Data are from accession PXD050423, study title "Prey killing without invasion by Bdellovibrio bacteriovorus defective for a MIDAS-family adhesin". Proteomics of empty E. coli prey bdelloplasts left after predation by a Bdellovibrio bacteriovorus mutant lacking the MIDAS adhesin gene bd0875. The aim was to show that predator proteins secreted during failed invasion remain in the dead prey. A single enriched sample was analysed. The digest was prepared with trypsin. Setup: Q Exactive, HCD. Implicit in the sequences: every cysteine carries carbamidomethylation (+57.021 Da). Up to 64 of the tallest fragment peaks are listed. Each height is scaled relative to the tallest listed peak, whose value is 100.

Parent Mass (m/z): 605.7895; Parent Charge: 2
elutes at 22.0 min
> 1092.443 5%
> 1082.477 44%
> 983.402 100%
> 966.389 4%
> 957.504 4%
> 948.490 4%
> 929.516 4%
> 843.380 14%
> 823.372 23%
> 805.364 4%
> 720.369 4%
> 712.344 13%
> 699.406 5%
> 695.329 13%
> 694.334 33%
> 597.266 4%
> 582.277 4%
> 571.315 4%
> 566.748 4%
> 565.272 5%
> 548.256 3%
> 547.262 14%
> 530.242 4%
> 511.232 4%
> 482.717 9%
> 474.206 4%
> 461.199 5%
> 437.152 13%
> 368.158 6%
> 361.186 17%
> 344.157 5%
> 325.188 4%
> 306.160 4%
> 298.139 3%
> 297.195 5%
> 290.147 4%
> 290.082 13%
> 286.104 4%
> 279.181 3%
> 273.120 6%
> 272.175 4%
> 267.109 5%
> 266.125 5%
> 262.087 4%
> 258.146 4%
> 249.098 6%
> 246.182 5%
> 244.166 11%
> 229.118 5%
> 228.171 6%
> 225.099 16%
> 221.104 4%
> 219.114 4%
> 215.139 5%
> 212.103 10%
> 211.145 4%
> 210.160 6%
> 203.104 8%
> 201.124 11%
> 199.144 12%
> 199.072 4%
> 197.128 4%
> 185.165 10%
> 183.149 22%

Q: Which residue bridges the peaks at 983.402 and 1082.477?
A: The match is valine (V): gap 99.075, residue mass 99.068.

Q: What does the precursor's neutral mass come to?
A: Taking the proton mass 1.00728 off the m/z and then multiplying by 2 gives 1209.564 Da.

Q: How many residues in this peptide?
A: A total of 9 residues.

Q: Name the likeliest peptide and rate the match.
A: {"KVCEFWADR": "99%"}

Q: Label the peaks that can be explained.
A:
- b2-H2O, 210.160
- b2-NH3, 211.145
- b2, 228.171
- internal CE-CO, 262.087
- y2-NH3, 273.120
- internal CE, 290.082
- y2, 290.147
- y3-NH3, 344.157
- y3, 361.186
- internal CEF, 437.152
- y4-NH3, 530.242
- y4, 547.262
- prec-NH3++, 597.266
- y5, 694.334
- y6-H2O, 805.364
- y6, 823.372
- y7-NH3, 966.389
- y7, 983.402
- y8, 1082.477

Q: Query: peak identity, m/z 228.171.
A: The peak at m/z 228.171 is b2: the first 2 residues (KV), charge 1+.